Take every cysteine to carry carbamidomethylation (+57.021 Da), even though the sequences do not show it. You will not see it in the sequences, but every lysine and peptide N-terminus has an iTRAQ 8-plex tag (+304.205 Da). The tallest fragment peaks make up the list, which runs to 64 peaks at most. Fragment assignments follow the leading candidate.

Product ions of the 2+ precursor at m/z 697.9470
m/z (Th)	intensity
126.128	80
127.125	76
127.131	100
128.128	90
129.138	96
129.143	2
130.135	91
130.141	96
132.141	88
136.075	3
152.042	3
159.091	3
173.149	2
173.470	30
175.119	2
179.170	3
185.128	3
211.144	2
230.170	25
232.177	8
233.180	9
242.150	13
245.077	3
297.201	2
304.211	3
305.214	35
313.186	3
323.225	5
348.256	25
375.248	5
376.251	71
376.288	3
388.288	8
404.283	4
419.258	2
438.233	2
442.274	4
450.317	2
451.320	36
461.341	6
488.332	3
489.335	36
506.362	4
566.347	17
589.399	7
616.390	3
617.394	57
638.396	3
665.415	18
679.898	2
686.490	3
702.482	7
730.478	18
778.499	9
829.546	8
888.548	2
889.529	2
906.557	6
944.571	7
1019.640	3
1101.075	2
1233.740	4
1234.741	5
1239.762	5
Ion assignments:
m/z 451.320: y1
m/z 566.347: y2
m/z 665.415: y3
m/z 778.499: y4
m/z 906.557: y5
m/z 1019.640: y6
m/z 376.251: b1
m/z 489.335: b2
m/z 617.394: b3
m/z 730.478: b4
m/z 829.546: b5
m/z 944.571: b6
m/z 888.548: y5-H2O
m/z 889.529: y5-NH3
m/z 348.256: a1
m/z 461.341: a2
m/z 589.399: a3
m/z 702.482: a4
m/z 305.214: tag ion
Top hit: AIQIVDK
Match probability: 99%
PTMs: only the fixed ones | Molecular formula: C49[13C]14H111N15[15N]2O17 | Monoisotopic mass: 1393.8754 Da | Backbone bonds with an ion: 6 of 6 | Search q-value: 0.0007 | Order not fixed by the main ion series: none

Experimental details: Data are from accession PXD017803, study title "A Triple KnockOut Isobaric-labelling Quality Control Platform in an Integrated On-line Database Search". Source organism: Saccharomyces cerevisiae. Digestion: trypsin. Fragmentation = HCD.